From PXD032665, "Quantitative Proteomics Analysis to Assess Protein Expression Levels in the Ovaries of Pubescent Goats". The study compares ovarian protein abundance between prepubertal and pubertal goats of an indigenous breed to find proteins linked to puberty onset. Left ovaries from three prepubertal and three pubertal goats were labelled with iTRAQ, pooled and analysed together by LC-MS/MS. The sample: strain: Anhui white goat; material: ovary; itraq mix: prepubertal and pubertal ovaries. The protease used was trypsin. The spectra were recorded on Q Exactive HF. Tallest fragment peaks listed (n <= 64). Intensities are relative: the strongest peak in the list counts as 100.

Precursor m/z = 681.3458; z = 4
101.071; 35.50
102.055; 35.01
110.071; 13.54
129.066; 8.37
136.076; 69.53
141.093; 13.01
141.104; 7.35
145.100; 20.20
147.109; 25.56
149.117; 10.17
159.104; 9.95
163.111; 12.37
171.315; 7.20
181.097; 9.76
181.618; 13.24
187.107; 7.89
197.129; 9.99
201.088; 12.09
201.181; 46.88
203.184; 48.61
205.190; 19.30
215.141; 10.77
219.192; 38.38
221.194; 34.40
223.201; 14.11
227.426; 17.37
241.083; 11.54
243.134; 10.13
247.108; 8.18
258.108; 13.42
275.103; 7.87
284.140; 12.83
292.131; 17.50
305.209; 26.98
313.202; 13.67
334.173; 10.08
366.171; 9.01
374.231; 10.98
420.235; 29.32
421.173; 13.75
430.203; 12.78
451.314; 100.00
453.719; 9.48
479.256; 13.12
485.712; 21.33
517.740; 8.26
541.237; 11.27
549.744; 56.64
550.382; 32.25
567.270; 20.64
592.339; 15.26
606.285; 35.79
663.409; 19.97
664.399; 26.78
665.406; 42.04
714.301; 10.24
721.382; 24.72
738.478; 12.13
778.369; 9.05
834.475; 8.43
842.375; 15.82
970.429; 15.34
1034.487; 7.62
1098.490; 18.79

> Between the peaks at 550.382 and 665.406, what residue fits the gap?
The gap is 115.024, which matches aspartate (D), residue mass 115.027.

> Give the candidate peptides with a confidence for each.
(+304.21)-DM(+15.99)M(+15.99)QQQLAEYQELLDVK(+304.21) (confidence 99%)

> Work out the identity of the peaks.
| m/z | ion |
|---|---|
| 451.31 | y1 |
| 550.38 | y2 |
| 665.41 | y3 |
| 420.24 | b1 |
| 567.27 | b2 |
| 714.30 | b3 |
| 842.38 | b4 |
| 970.43 | b5 |
| 1098.49 | b6 |
| 778.37 | b4-CH4SO |
| 101.07 | immonium Q |
| 102.06 | immonium E |
| 136.08 | immonium Y |
| 305.21 | tag ion |

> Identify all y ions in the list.
y1, y2 and y3.

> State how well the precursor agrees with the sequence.
Theoretical m/z 681.3526; mass error -10.0 ppm.